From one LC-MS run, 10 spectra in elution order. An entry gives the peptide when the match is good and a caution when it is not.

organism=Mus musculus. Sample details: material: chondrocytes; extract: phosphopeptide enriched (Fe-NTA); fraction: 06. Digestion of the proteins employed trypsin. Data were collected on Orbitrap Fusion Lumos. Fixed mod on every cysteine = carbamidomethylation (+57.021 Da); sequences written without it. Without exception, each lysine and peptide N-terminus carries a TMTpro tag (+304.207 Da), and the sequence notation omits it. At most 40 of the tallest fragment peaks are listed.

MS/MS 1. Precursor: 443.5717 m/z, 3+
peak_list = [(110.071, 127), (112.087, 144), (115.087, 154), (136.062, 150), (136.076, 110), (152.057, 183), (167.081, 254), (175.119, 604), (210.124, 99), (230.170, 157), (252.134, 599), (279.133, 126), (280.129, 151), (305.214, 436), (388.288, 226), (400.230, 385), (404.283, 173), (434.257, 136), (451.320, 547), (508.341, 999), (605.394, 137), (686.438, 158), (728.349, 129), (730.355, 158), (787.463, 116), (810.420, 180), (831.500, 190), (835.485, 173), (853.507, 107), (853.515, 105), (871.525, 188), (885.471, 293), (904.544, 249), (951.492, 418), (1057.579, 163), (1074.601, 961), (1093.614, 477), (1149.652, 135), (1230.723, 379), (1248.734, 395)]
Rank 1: VTSRT[Phospho]PQR
ID confidence: 0.60
Not ruled out: VTS[Phospho]RTPQR (prob. 0.15); VT[Phospho]SRTPQR (prob. 0.10)
The doubt is over which residue is modified.
Annotation for the leading candidate:
* 112.09 = Imm-R-NH3
* 175.12 = y1
* 305.21 = cleaved tag
* 400.23 = y3
* 404.28 = b1
* 831.50 = b5-H3PO4

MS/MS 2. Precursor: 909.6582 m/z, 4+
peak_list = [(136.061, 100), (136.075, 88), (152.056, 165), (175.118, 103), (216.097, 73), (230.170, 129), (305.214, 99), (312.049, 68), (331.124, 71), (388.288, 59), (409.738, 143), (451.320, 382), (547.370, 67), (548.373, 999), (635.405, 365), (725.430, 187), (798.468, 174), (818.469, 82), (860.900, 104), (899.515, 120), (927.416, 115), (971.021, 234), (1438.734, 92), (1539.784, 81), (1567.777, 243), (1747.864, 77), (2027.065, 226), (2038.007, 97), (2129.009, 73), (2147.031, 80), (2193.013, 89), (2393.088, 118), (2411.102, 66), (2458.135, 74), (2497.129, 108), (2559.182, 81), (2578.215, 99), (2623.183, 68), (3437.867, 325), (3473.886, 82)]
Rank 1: IERDS[Phospho]REHEEPTTS[Phospho]EM[Oxidation]AEETYSPK
ID confidence: 0.45
Not ruled out: IERDS[Phospho]REHEEPT[Phospho]TSEM[Oxidation]AEETYSPK (prob. 0.20); IERDS[Phospho]REHEEPTT[Phospho]SEM[Oxidation]AEETYSPK (prob. 0.20)
The doubt is over which residue is modified.
Annotation for the leading candidate:
* 136.08 = Imm-Y
* 305.21 = cleaved tag
* 409.74 = b4^2
* 451.32 = y1
* 548.37 = y2
* 635.41 = y3
* 798.47 = y4
* 818.47 = b4
* 899.52 = y5
* 1438.73 = b9-H3PO4
* 1567.78 = b10-H3PO4

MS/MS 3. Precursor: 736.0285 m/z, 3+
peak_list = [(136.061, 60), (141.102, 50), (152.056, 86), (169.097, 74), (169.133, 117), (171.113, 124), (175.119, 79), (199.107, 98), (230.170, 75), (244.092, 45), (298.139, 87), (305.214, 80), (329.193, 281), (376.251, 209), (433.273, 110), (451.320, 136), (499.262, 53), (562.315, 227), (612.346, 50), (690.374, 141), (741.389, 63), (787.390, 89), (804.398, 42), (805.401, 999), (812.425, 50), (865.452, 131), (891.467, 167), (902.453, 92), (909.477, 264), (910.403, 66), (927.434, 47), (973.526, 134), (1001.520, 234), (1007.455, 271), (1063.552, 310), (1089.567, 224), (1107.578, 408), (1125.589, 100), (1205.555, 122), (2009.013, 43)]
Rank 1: AGEQDPVPTPAELTS[Phospho]PGR
ID confidence: 0.90
Not ruled out: AGEQDPVPTPAELT[Phospho]SPGR (prob. 0.10)
The doubt is over which residue is modified.
Annotation for the leading candidate:
* 141.10 = PA-CO internal
* 169.10 = PA internal
* 171.11 = PT-CO internal
* 175.12 = y1
* 199.11 = PT internal
* 244.09 = QD internal
* 298.14 = PAE internal
* 305.21 = cleaved tag
* 329.19 = y3
* 376.25 = b1
* 433.27 = b2
* 499.26 = y5-H3PO4
* 562.32 = b3
* 612.35 = y6-H3PO4
* 690.37 = b4
* 741.39 = y7-H3PO4
* 787.39 = b5-H2O
* 805.40 = b5
* 812.43 = y8-H3PO4
* 902.45 = b6
* 909.48 = y9-H3PO4
* 910.40 = y8
* 973.53 = a7
* 1001.52 = b7
* 1007.46 = y9
* 1107.58 = y11-H3PO4
* 1205.56 = y11

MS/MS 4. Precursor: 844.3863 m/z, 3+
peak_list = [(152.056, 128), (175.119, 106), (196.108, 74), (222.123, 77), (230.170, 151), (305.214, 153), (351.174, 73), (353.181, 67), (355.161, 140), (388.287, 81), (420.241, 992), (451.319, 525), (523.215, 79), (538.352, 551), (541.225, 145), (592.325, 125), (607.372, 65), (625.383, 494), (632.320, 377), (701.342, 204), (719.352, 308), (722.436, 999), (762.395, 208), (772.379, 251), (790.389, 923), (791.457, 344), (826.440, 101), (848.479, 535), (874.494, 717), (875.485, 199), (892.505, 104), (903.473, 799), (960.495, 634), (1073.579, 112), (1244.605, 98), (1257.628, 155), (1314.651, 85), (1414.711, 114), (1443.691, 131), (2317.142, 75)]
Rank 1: DPDSALGIS[Phospho]DGETS[Phospho]PSSK
ID confidence: 0.98
Annotation:
* 305.21 = cleaved tag
* 420.24 = b1
* 451.32 = y1
* 538.35 = y2
* 607.37 = y3-H2O
* 625.38 = y3
* 632.32 = b3
* 701.34 = b4-H2O
* 719.35 = b4
* 722.44 = y4
* 762.40 = a5
* 772.38 = b5-H2O
* 790.39 = b5
* 791.46 = y5-H3PO4
* 892.51 = y6-H3PO4
* 903.47 = b6
* 960.50 = b7
* 1073.58 = b8
* 1257.63 = b10-H3PO4
* 1314.65 = b11-H3PO4
* 1443.69 = b12-H3PO4

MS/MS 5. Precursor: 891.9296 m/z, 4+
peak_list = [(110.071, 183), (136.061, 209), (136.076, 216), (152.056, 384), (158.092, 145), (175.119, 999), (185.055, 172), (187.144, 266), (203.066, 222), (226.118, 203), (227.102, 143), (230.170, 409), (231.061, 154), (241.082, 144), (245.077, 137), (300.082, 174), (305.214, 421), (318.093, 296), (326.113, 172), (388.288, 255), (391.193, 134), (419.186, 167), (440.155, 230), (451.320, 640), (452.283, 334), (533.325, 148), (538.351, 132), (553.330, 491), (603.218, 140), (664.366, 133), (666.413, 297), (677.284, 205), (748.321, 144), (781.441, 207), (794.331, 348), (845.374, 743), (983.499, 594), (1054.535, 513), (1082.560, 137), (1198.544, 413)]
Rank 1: FTIDSDAISASS[Phospho]PEKEPQQPAGGGDTDR
ID confidence: 0.55
Not ruled out: FTIDSDAIS[Phospho]ASSPEKEPQQPAGGGDTDR (prob. 0.20); FTIDSDAISAS[Phospho]SPEKEPQQPAGGGDTDR (prob. 0.15)
The doubt is over which residue is modified.
Annotation for the leading candidate:
* 158.09 = y1-NH3
* 175.12 = y1
* 185.06 = DS-H2O internal
* 203.07 = DS internal
* 226.12 = PQ internal
* 227.10 = PE internal
* 300.08 = DSD-H2O internal
* 305.21 = cleaved tag
* 318.09 = DSD internal
* 391.19 = y3
* 452.28 = b1
* 553.33 = b2
* 666.41 = b3
* 677.28 = y7
* 748.32 = y8
* 781.44 = b4
* 845.37 = y9
* 983.50 = b6
* 1054.54 = b7
* 1198.54 = y12

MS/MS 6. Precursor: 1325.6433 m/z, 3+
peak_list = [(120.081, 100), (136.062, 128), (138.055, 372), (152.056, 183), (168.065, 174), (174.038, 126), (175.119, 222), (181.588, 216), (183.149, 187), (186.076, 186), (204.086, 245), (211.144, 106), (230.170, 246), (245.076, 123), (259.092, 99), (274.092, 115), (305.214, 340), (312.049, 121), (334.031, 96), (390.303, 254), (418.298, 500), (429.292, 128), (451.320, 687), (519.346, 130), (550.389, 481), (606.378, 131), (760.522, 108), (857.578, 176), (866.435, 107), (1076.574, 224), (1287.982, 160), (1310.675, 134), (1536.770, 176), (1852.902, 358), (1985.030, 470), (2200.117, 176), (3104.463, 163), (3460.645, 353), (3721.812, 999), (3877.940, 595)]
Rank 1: ITSVS[Phospho]TGNLCTEEQSPPPRPEAYPIPTQTYTR
ID confidence: 0.40
Not ruled out: ITSVST[Phospho]GNLCTEEQSPPPRPEAYPIPTQTYTR (prob. 0.20); ITSVSTGNLCTEEQS[Phospho]PPPRPEAYPIPTQTYTR (prob. 0.20); another sequence or form (prob. 0.20)
The doubt is over which residue is modified.
Annotation for the leading candidate:
* 175.12 = y1
* 305.21 = cleaved tag
* 390.30 = a1
* 418.30 = b1
* 519.35 = b2
* 606.38 = b3
* 866.44 = y7
* 1076.57 = y9
* 1310.68 = y11
* 1536.77 = y13

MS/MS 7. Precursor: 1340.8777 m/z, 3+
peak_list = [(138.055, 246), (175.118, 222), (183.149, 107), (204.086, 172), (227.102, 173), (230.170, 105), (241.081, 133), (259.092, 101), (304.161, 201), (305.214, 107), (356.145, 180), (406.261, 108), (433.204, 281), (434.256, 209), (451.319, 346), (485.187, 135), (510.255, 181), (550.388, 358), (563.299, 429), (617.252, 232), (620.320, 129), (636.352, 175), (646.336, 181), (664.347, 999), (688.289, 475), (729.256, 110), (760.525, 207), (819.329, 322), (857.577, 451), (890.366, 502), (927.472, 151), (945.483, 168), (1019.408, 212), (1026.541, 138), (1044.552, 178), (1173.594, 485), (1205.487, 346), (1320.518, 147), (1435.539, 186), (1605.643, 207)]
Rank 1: EETPPSVEPEEEEDTEDAGLDDWEAMAS[Phospho]DEER
ID confidence: 0.99
Annotation:
* 175.12 = y1
* 227.10 = EP internal
* 241.08 = EE-H2O internal
* 259.09 = EE internal
* 304.16 = y2
* 305.21 = cleaved tag
* 356.15 = EPE internal
* 406.26 = a1
* 433.20 = y3
* 434.26 = b1
* 485.19 = EPEE internal
* 510.26 = PPSVE internal
* 563.30 = b2
* 617.25 = y5-H3PO4
* 636.35 = a3
* 646.34 = b3-H2O
* 664.35 = b3
* 688.29 = y6-H3PO4
* 729.26 = PEEEED internal
* 819.33 = y7-H3PO4
* 890.37 = y8-H3PO4
* 927.47 = b6-H2O
* 945.48 = b6
* 1019.41 = y9-H3PO4
* 1026.54 = b7-H2O
* 1044.55 = b7
* 1173.59 = b8
* 1205.49 = y10-H3PO4
* 1320.52 = y11-H3PO4
* 1435.54 = y12-H3PO4
* 1605.64 = y14-H3PO4

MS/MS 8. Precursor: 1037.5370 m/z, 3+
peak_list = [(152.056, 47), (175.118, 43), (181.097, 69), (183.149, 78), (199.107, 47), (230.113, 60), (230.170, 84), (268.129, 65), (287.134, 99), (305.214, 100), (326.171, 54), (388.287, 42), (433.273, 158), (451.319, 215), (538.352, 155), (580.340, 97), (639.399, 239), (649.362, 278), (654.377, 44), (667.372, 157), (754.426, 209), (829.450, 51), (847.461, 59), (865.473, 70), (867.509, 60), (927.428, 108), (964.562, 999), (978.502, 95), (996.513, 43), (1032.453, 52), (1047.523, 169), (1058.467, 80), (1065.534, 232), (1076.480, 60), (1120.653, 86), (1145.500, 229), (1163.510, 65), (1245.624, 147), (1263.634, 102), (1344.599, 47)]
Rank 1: QFS[Phospho]PTMSPTLSSITQGVPLDTSK
ID confidence: 0.55
Not ruled out: QFSPTMS[Phospho]PTLSSITQGVPLDTSK (prob. 0.35); QFSPT[Phospho]MSPTLSSITQGVPLDTSK (prob. 0.05)
The doubt is over which residue is modified.
Annotation for the leading candidate:
* 181.10 = PT-H2O internal
* 199.11 = PT internal
* 230.11 = TQ internal
* 287.13 = TQG internal
* 305.21 = cleaved tag
* 326.17 = PLD internal
* 433.27 = b1
* 451.32 = y1
* 538.35 = y2
* 580.34 = b2
* 639.40 = y3
* 649.36 = b3-H3PO4
* 754.43 = y4
* 847.46 = b5-H3PO4
* 867.51 = y5
* 927.43 = b5-H2O
* 964.56 = y6
* 978.50 = b6-H3PO4
* 1058.47 = b6-H2O
* 1065.53 = b7-H3PO4
* 1076.48 = b6
* 1120.65 = y8
* 1145.50 = b7-H2O
* 1163.51 = b7
* 1263.63 = b9-H3PO4

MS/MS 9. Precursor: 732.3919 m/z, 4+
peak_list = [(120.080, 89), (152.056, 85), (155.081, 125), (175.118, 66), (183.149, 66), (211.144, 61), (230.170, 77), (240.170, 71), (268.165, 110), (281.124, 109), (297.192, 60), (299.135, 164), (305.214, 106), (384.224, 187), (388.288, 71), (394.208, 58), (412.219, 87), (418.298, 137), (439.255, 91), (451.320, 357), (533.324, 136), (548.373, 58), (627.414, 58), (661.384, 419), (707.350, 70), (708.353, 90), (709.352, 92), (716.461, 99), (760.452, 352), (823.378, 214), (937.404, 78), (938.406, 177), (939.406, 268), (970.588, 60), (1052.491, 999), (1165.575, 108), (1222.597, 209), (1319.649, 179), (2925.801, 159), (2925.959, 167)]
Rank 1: IDQVPIIDVM[Oxidation]INDFGDQNQK
ID confidence: 0.90
Annotation:
* 120.08 = Imm-F
* 305.21 = cleaved tag
* 418.30 = b1
* 439.26 = PIID internal
* 451.32 = y1
* 533.32 = b2
* 661.38 = b3
* 760.45 = b4
* 970.59 = b6

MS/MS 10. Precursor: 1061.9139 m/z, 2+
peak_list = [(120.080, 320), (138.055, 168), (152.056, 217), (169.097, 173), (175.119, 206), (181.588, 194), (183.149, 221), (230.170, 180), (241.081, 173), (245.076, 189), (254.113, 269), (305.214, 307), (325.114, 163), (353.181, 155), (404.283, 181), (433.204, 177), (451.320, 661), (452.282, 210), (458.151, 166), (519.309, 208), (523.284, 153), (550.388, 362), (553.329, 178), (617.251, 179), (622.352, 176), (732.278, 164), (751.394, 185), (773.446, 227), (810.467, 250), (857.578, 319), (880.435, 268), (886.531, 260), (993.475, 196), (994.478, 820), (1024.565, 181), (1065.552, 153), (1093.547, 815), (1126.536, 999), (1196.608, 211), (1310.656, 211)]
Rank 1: FTLSGVDGDS[Phospho]WS[Phospho]SGED
ID confidence: 0.35
Not ruled out: FTLSGVDGDS[Phospho]WSS[Phospho]GED (prob. 0.35); FTLSGVDGDSWS[Phospho]S[Phospho]GED (prob. 0.20)
The doubt is over which residue is modified.
Annotation for the leading candidate:
* 120.08 = Imm-F
* 245.08 = y2-H2O
* 305.21 = cleaved tag
* 452.28 = b1
* 553.33 = b2
* 810.47 = b5
* 1024.57 = b7
* 1196.61 = b9